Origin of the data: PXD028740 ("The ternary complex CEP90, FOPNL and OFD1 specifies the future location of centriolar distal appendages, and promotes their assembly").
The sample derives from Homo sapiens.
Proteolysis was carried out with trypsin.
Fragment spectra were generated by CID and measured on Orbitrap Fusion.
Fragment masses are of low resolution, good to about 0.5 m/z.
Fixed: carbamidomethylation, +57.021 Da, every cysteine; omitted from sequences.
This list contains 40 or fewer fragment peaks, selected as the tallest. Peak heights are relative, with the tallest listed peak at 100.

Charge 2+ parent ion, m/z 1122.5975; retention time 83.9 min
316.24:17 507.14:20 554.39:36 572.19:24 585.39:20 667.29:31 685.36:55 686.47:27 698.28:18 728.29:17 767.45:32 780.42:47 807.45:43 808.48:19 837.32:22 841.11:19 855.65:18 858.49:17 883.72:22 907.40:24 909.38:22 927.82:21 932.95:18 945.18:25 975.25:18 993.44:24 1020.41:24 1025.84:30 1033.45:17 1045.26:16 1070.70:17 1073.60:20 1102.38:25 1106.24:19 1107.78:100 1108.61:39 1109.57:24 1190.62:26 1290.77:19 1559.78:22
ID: IDSVAAQPTATSPVVYTRPAIS [80%]
Assigned peaks: y7 at 807.45, y10 at 1102.38, y12 at 1290.77, y15 at 1559.78, y15++ at 780.42, b3 at 316.24, b7 at 685.36, b7-H2O at 667.29, a9 at 855.65, b7 13C at 686.47, y7 13C at 808.48